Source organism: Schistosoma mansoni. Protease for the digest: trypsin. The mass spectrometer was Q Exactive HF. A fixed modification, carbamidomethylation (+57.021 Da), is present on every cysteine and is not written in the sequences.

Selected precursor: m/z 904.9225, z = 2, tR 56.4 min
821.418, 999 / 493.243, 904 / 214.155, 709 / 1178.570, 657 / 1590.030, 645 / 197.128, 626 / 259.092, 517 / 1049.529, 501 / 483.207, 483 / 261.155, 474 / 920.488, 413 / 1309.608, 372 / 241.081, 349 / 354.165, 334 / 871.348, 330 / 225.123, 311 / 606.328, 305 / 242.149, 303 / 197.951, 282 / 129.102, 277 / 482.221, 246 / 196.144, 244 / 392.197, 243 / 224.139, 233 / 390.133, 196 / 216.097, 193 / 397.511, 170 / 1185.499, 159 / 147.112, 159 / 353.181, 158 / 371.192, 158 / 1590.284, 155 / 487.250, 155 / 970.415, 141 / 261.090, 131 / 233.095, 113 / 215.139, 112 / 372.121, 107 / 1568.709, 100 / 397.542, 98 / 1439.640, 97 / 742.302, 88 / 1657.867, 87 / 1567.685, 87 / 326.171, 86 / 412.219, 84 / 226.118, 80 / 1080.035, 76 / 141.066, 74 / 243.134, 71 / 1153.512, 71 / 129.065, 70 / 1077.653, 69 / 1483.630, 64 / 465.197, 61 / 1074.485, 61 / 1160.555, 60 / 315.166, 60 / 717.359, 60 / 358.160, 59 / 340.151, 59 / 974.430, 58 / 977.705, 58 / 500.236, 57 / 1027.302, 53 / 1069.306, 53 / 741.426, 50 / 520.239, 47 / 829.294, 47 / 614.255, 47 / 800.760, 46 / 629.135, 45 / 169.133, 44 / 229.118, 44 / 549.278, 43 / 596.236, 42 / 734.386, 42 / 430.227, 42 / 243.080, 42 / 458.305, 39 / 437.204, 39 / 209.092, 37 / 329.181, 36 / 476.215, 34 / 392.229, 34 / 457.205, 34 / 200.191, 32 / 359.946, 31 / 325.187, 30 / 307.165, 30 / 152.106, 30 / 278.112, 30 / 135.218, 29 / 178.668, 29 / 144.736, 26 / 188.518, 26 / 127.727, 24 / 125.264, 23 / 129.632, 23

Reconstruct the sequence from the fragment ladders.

At charge 2+, a precursor m/z of 904.9225 gives a neutral mass of 1807.830 Da.

We read the y series from the C-terminus, starting from water plus a proton (19.018):
y1 147.112: +128.094 = K
y2 261.155: +114.043 = N
y3 392.197: +131.042 = M
y4 493.243: +101.046 = T
y5 606.328: +113.085 = L/I
y6 734.386: +128.058 = Q
y7 821.418: +87.032 = S
y8 920.488: +99.070 = V
y9 1049.529: +129.041 = E
y10 1178.570: +129.041 = E
y11 1309.608: +131.038 = M
y13 1567.685: +258.077 = a gap consistent with E + E
Spacing between the final y ion and MH+: 241.15 = maybe L/I + Q; order not shown

In the b series, reading runs from the N-terminus and begins at a proton (1.007):
b2 242.149: +241.142 = maybe L/I + Q; order not shown
b3 371.192: +129.043 = E
b4 500.236: +129.044 = E

Partial sequence: [241.142]EEMEEVSQLTMNK. L stands for leucine or isoleucine, which have the same mass.

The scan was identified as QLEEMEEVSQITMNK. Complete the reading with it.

- QL: calculated 241.143, observed 241.142
Its calculated mass is 1807.833 Da, and the precursor gives 1807.830.

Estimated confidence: 99%
Ions assigned: 147.112: y1 | 261.155: y2 | 392.197: y3 | 493.243: y4 | 606.328: y5 | 734.386: y6 | 821.418: y7 | 920.488: y8 | 1049.529: y9 | 1178.570: y10 | 1309.608: y11 | 1567.685: y13 | 242.149: b2 | 371.192: b3 | 500.236: b4 | 129.102: y1-H2O | 476.215: y4-NH3 | 717.359: y6-NH3 | 1160.555: y10-H2O | 224.139: b2-H2O | 225.123: b2-NH3 | 353.181: b3-H2O | 354.165: b3-NH3 | 482.221: b4-H2O | 483.207: b4-NH3 | 614.255: b5-NH3 | 742.302: b6-H2O | 871.348: b7-H2O | 970.415: b8-H2O | 1185.499: b10-H2O | 214.155: a2 | 197.128: int(IT-H2O) | 215.139: int(IT) | 216.097: int(SQ) | 229.118: int(EV) | 233.095: int(TM) | 241.081: int(EE-H2O) | 243.080: int(EM-H2O) | 243.134: int(LE) | 259.092: int(EE) | 261.090: int(EM) | 315.166: int(VSQ) | 329.181: int(SQI) | 340.151: int(EEV-H2O) | 358.160: int(EEV) | 372.121: int(EEM-H2O) | 390.133: int(EEM) | 430.227: int(SQIT)